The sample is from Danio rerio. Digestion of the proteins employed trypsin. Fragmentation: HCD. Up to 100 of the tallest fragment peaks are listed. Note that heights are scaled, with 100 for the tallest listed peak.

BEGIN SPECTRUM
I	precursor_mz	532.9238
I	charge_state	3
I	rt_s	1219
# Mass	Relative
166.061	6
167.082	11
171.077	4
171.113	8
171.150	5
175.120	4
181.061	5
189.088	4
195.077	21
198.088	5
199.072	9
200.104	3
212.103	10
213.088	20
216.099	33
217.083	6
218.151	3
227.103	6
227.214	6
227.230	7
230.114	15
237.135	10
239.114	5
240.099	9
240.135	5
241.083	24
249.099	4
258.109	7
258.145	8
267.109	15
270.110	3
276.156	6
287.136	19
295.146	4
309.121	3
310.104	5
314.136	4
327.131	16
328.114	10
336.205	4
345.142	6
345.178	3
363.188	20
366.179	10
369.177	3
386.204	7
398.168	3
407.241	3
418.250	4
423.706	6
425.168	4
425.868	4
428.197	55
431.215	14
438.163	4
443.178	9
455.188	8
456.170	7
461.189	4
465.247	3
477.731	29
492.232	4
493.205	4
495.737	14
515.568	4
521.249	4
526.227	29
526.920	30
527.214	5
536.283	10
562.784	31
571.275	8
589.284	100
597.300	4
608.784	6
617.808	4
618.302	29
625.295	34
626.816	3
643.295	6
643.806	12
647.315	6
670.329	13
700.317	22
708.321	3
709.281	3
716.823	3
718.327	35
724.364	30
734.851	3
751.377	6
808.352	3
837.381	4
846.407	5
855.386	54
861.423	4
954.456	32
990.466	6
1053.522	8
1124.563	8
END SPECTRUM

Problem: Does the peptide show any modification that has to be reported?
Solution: No, nothing to report.

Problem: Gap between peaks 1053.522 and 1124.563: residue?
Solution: Spacing 71.041 -> alanine (A), residue mass 71.037.

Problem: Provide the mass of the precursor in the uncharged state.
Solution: 1595.750 Da, which is the difference m/z − 1.00728 multiplied by 3.

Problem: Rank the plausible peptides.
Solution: QESQAVVHEPESEK 0.99

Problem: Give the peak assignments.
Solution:
589.284: y5
428.197: y7++
855.386: y7
718.327: y6
625.295: b6-H2O
216.099: SQ internal
954.456: y8
562.784: y10++
526.920: precursor-H2O+++
724.364: b7-H2O
526.227: b5-H2O
618.302: y11-NH3++
477.731: y8++
241.083: b2-NH3
700.317: y6-H2O
363.188: y3
287.136: SQA internal
327.131: b3-H2O
230.114: a2
267.109: HE internal
431.215: b8-H2O++
495.737: b9-H2O++
670.329: y12++
237.135: VH internal
366.179: VHE internal
328.114: b3-NH3
199.072: ES-H2O internal
443.178: EPES internal
240.099: b2-H2O
1053.522: y9
171.113: AV internal
258.145: y2-H2O
1124.563: y10
571.275: y5-H2O
455.188: b4-H2O
386.204: SQAV internal
258.109: b2
456.170: b4-NH3
990.466: b9-H2O
227.103: EP internal
608.784: b11-H2O++
217.083: ES internal
345.142: b3
276.156: y2
239.114: HE-CO internal
198.088: SQ-H2O internal
527.214: b5-NH3
314.136: PES internal
492.232: y4
249.099: HE-H2O internal
837.381: y7-H2O
295.146: y5++
617.808: y11-H2O++
861.423: b8-H2O
189.088: ES-CO internal
493.205: HEPE internal
336.205: VVH internal
407.241: AVVH internal
716.823: b13-H2O++
734.851: y13++
345.178: y3-H2O
626.816: y11++
200.104: QA internal
465.247: VVHE internal

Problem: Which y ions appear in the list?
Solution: y2, y3, y4, y5, y6, y7, y8, y9, y10, y11, y12 and y13.